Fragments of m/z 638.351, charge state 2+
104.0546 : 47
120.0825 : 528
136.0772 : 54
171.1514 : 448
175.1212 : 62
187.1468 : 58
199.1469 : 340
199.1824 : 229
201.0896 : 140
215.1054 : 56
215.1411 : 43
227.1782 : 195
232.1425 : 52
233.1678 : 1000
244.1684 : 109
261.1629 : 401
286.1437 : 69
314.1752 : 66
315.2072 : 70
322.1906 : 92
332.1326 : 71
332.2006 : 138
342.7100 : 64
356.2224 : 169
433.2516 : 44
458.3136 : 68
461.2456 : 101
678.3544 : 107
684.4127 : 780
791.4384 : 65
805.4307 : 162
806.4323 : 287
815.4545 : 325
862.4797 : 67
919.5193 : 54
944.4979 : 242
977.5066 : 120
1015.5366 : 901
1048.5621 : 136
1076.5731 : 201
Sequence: FIAEMPELLGR
Reliability: very high, 99%
Molecular formula: C58H94N14O16S | Calculated mass: 1274.6693 Da | Bond coverage: 7 of 10 | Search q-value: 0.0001 | Residues whose order the peaks leave open: F1-I2, P6-E7
Peak assignments:
Imm-M 104.05
Imm-F 120.08
y1 175.12
int(LL-CO) 199.18
int(AE) 201.09
int(LL) 227.18
y2 232.14
a2 233.17
b2 261.16
int(IAE) 314.18
int(AEM) 332.13
b3 332.20
y6^2+ 342.71
int(ELL) 356.22
a4 433.25
y4 458.31
b4 461.25
y6 684.41
y7 815.45
y8 944.50
y9 1015.54

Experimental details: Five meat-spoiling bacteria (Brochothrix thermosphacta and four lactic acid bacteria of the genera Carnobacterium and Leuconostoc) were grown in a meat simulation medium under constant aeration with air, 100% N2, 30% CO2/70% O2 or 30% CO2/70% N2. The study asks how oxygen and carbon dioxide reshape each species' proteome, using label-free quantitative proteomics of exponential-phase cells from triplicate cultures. Experimental condition: material: bacterial cells; medium: meat simulation medium; time: exponential growth phase. Protease used: trypsin. Instrument and fragmentation method: Q Exactive HF-X, HCD.